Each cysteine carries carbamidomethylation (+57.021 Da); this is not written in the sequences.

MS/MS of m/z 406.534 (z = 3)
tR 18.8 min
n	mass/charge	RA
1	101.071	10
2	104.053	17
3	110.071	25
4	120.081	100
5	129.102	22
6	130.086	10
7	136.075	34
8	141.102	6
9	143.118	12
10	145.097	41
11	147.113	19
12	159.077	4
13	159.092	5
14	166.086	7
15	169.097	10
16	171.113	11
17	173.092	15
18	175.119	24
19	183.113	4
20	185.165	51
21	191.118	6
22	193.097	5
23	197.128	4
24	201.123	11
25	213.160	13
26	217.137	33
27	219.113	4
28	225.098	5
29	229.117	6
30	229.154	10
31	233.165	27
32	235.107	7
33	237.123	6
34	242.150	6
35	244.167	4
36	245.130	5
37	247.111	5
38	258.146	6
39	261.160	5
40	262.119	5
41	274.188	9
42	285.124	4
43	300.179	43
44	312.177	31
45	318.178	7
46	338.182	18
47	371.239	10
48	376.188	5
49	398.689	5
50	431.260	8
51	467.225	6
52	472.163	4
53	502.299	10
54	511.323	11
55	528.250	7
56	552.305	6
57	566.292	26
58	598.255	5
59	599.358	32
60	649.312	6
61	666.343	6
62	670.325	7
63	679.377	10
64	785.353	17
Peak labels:
  175.12 y1
  312.18 y2
  528.25 y4
  670.33 y6
  785.35 y7
  173.09 b2
  145.10 a2
  376.19 int FID
  110.07 immonium H
  120.08 immonium F
Sequence: TAFIDAATDHR
Posterior probability: 99%
Modifications: none | Observed mass: 1216.580 Da

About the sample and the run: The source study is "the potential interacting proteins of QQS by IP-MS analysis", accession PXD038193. This one is from Arabidopsis thaliana. Sample details: material: anthers; time: flower stage 12-15; genotype: QQS overexpression (35S:QQS-Flag); extract: anti-FLAG immunoprecipitation. The enzyme used for digestion was trypsin. Precursors were fragmented using HCD; instrument: LTQ.